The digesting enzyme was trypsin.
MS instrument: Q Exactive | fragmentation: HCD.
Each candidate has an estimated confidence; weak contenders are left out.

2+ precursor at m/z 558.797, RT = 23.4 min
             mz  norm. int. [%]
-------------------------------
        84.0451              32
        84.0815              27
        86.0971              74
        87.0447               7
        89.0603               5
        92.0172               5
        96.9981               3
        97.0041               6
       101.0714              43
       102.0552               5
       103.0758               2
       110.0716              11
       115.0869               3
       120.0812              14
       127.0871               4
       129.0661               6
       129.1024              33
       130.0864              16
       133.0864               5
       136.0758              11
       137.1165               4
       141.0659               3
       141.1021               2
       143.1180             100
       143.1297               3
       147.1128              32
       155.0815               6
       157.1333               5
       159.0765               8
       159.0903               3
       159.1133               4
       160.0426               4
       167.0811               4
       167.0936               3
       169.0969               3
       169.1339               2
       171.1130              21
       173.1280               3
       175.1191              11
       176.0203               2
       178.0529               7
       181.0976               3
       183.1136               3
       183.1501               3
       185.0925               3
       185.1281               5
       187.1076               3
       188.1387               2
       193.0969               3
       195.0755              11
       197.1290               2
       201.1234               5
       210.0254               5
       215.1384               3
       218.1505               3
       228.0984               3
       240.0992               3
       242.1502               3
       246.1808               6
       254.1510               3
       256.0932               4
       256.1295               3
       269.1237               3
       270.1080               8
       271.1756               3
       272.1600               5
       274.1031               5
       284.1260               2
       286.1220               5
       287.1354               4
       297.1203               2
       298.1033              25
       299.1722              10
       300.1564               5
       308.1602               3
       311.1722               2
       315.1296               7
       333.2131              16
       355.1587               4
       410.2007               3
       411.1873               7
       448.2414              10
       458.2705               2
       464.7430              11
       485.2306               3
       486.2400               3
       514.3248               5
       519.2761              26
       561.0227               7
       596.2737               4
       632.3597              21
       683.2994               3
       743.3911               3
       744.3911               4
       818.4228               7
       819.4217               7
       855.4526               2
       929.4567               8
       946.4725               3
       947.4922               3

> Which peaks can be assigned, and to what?
147.1128 is y1, 246.1808 is y2, 333.2131 is y3, 448.2414 is y4, 519.2761 is y5, 632.3597 is y6, 818.4228 is y7, 946.4725 is y8, 171.1130 is b2, 299.1722 is b3, 485.2306 is b4, 129.1024 is y1-H2O, 130.0864 is y1-NH3, 929.4567 is y8-NH3, 464.7430 is y8-H2O(2+), 143.1180 is a2, 271.1756 is a3, 157.1333 is internal IA-CO, 159.1133 is internal SV-CO, 169.0969 is internal SV-H2O, 185.1281 is internal IA, 187.1076 is internal SV, 242.1502 is internal IQ, 256.0932 is internal ADS-H2O, 272.1600 is internal E(+57.02)I-CO, 274.1031 is internal ADS, 287.1354 is internal QE(+57.02)-CO, 297.1203 is internal QE(+57.02)-H2O, 300.1564 is internal E(+57.02)I, 315.1296 is internal QE(+57.02), 84.0451 is immonium Q-NH3, 84.0815 is immonium K-NH3, 86.0971 is immonium L/I, 101.0714 is immonium Q, 819.4217 is y7 isotope

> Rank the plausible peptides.
1) GIQE(+57.02)IADSVK	0.90

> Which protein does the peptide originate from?
Pyruvate dehydrogenase protein X component, mitochondrial (Pdhx, Q8BKZ9), residues 385 to 394.

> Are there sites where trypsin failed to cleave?
Zero missed sites.

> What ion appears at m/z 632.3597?
The m/z 632.3597 peak is y6, meaning the last 6 residues (IADSVK), charge 1+.

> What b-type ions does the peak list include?
b2, b3 and b4.